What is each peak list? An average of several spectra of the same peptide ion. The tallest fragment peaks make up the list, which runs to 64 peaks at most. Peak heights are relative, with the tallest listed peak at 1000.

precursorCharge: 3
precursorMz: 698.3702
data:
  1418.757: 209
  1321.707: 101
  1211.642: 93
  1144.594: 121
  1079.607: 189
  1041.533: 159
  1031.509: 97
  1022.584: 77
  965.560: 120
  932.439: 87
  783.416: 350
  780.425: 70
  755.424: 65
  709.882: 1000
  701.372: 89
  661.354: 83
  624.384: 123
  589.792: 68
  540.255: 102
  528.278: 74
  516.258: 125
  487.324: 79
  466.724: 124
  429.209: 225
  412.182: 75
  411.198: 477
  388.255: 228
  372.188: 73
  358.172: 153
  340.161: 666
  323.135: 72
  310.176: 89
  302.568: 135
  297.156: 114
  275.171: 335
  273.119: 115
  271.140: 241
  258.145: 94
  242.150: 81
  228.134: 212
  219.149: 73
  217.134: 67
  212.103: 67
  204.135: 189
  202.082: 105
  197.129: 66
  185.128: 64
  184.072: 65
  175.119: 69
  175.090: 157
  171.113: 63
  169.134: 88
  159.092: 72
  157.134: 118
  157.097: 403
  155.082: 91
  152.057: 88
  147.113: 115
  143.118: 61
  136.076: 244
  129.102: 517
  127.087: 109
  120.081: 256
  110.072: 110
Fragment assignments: {"147.113": "y1", "204.135": "y2", "275.171": "y3", "388.255": "y4", "487.324": "y5", "624.384": "y6", "755.424": "y7", "965.560": "y9", "1022.584": "y10", "1079.607": "y11", "1321.707": "y14", "661.354": "y14(2+)", "1418.757": "y15", "709.882": "y15(2+)", "783.416": "y16(2+)", "157.097": "b1", "271.140": "b2", "358.172": "b3", "429.209": "b4", "528.278": "b5", "258.145": "y3-17", "701.372": "y15-17(2+)", "340.161": "b3-18", "411.198": "b4-18", "412.182": "b4-17", "129.102": "a1", "127.087": "int PG-28", "143.118": "int AV-28", "155.082": "int PG", "157.134": "int IA-28", "171.113": "int AV", "184.072": "int NS-18", "185.128": "int IA", "202.082": "int NS", "212.103": "int PGG", "242.150": "int IAG", "273.119": "int NSA", "372.188": "int NSAV", "110.072": "imm H", "120.081": "imm F"}
Best match: [Carbamyl]-LNSAVFPGGQGGPLMHVIAGK
Estimated confidence: 99%
Other candidates: none found
Matched intensity: 75%
Protein match: Serine hydroxymethyltransferase (glyA, P0A825)
Residues: 252-272
Taxon: Escherichia coli
Stretches of unproven order: G8-Q10, P13-L14

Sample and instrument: Species: Escherichia coli. Fragmented using HCD.